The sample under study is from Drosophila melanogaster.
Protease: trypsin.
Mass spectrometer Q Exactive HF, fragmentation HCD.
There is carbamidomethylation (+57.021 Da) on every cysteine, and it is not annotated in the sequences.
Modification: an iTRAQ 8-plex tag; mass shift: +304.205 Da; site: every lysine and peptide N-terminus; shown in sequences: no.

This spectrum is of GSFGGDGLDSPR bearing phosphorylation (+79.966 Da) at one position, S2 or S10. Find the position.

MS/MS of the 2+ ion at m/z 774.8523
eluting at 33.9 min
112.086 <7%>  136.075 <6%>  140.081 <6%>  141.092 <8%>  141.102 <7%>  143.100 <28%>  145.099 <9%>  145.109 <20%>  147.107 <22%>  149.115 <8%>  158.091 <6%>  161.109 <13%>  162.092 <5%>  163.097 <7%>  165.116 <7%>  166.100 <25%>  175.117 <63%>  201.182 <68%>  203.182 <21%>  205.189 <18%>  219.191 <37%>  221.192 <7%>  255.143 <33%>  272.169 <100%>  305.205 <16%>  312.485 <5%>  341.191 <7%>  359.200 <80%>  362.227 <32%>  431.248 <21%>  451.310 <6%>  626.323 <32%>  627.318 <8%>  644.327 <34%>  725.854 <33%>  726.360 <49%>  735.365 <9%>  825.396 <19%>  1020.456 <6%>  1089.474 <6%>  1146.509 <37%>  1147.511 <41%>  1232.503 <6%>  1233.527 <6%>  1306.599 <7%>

S2 is the site: GS(+79.97)FGGDGLDSPR. Fits S2, not S10: y3 at 359.200, y6 at 644.327 and y10 at 1020.456.

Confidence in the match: fairly high
Competing matches: GSFGGDGLDS(+79.97)PR - very low
Peak annotations (best match): 112.086: R-NH3 immonium | 158.091: y1-NH3 | 175.117: y1 | 255.143: y2-NH3 | 272.169: y2 | 341.191: y3-H2O | 359.200: y3 | 362.227: b1 | 431.248: b2-H3PO4 | 626.323: y6-H2O | 644.327: y6 | 725.854: parent-H3PO4²⁺ | 726.360: parent-H3PO4²⁺+i | 1020.456: y10 | 1089.474: y11-H3PO4